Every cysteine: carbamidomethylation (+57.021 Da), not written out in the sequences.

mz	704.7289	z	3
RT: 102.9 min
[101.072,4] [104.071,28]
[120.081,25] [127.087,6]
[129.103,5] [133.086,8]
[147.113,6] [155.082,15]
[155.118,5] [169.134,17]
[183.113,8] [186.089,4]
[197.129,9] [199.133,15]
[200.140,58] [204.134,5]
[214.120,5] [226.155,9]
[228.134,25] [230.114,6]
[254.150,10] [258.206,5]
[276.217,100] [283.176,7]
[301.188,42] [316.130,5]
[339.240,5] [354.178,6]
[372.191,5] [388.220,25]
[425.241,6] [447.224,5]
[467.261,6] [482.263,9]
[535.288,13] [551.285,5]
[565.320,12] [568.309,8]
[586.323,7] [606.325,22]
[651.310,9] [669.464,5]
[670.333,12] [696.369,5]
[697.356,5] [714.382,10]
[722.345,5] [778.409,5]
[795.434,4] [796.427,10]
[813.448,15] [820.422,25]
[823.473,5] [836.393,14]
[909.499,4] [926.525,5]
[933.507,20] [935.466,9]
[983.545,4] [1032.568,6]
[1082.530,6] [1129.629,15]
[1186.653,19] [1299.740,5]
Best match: NIGSITQVIGPVLDVAFSPGK, firm
Modified residues: none
Formula: C96H158N24O29
Monoisotopic mass: 2111.1627 Da
Mass error: +1.0 ppm
Matched intensity: 64%
Backbone bonds with an ion: 16 of 20
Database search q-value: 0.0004
From protein: ATP synthase subunit beta, chloroplastic (atpB, P06284)
Protein positions: 17-37
Taxon: Marchantia polymorpha
Order taken from the database: N1-I2, G3-S4, I5-T6, D14-V15
Peak labels: 200.140 [a2], 301.188 [y3], 820.422 [y8], 120.081 [imm. F], 228.134 [b2], 388.220 [y4], 606.325 [y6], 933.507 [y9], 1186.653 [y12], 169.134 [PV-CO internal], 813.448 [b8], 155.082 [GP internal], 1129.629 [y11], 535.288 [y5], 565.320 [y11²⁺], 796.427 [b8-NH3], 714.382 [b7], 254.150 [GPV internal], 197.129 [PV internal], 568.309 [b6-H2O], 586.323 [b6], 283.176 [y3-H2O], 230.114 [TQ internal], 354.178 [b4-H2O], 425.241 [PVLD internal], 147.113 [y1], 467.261 [y9²⁺], 127.087 [GP-CO internal], 1032.568 [y10], 204.134 [y2], 926.525 [b9], 1299.740 [y13], 696.369 [b7-H2O], 697.356 [b7-NH3], 129.103 [y1-H2O], 372.191 [b4], 909.499 [b9-NH3], 101.072 [imm. Q], 795.434 [b8-H2O], 983.545 [b10]
Probable second peptide in the scan: QNLAATFVNAFVNAGFGQDK (3+, m/z 704.69): 447.224 [y4], 651.310 [y6], 722.345 [y7], 836.393 [y8], 935.466 [y9], 1082.530 [y10]

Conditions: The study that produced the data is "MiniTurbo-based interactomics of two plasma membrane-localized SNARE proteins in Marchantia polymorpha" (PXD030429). This sample is of Marchantia polymorpha origin. Protein cleavage by trypsin. Setup: Q Exactive, HCD.